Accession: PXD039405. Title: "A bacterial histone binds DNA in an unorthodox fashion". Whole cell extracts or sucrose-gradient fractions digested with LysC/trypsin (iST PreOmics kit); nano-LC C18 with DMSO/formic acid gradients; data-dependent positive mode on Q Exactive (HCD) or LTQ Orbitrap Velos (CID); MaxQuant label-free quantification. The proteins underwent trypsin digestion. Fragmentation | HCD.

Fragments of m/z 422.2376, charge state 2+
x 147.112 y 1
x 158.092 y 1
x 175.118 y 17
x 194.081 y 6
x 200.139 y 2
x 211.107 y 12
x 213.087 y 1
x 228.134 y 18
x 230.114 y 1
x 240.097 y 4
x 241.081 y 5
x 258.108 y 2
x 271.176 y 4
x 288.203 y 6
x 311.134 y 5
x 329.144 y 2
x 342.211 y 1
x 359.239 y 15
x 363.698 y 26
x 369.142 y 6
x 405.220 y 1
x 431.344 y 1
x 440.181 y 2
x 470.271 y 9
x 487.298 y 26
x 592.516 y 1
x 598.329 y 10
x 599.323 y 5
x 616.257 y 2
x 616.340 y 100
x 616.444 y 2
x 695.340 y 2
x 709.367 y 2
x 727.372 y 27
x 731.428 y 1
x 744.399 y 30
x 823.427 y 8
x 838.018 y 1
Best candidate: VQEQALR
Certainty: confident
Runners-up: none
Modifications: none
Monoisotopic mass: 842.4610 Da
Bonds covered: 6 of 6
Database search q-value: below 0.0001
From protein: Ribonuclease Y 2 (rny2, Q6ML54)
Position in protein: 116-122
Species: Bdellovibrio bacteriovorus
Measured neutral mass: 842.461 Da
Fragment assignments:
158.092  y1-NH3
175.118  y1
200.139  a2
211.107  b2-NH3
228.134  b2
230.114  QE-CO internal
240.097  QE-H2O internal
258.108  QE internal
271.176  y2-NH3
288.203  y2
311.134  EQA-H2O internal
329.144  EQA internal
342.211  y3-NH3
359.239  y3
363.698  y6-H2O²⁺
470.271  y4-NH3
487.298  y4
598.329  y5-H2O
616.340  y5
727.372  y6-NH3
744.399  y6